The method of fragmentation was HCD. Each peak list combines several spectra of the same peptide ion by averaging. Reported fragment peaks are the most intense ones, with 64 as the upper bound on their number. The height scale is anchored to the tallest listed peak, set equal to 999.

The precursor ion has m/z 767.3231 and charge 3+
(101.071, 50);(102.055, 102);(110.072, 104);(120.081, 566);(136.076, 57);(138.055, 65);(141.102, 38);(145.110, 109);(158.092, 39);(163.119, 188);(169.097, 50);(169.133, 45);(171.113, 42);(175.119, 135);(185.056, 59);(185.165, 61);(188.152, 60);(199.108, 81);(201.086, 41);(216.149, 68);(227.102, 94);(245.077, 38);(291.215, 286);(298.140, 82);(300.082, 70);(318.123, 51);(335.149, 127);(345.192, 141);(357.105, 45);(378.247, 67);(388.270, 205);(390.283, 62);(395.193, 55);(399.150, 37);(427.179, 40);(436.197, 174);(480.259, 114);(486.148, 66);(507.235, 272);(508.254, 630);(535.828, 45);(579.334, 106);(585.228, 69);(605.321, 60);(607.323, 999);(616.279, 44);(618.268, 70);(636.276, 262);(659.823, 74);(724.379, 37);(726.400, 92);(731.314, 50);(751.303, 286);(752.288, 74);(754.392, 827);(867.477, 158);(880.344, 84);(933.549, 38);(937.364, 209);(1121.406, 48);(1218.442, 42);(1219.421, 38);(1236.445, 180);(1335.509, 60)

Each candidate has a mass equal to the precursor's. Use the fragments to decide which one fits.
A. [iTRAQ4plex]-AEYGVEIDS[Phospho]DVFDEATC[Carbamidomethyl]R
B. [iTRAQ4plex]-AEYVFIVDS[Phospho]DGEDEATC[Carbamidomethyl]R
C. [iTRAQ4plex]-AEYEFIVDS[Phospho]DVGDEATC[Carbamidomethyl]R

B, i.e. [iTRAQ4plex]-AEYVFIVDS[Phospho]DGEDEATC[Carbamidomethyl]R.

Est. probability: 0.99
Fragment assignments:
- 102.055: imm. E
- 120.081: imm. F
- 136.076: imm. Y
- 145.110: intact tag
- 158.092: y1-NH3
- 175.119: y1
- 188.152: a1
- 201.086: internal-EA
- 216.149: b1
- 245.077: internal-ED
- 318.123: y2-NH3
- 335.149: y2
- 345.192: b2
- 436.197: y3
- 480.259: a3
- 507.235: y4
- 508.254: b3
- 579.334: a4
- 607.323: b4
- 618.268: y5-H2O
- 636.276: y5
- 726.400: a5
- 751.303: y6
- 754.392: b5
- 867.477: b6
- 880.344: y7
- 937.364: y8
- 1121.406: y10-H3PO4
- 1236.445: y11-H3PO4
- 1335.509: y12-H3PO4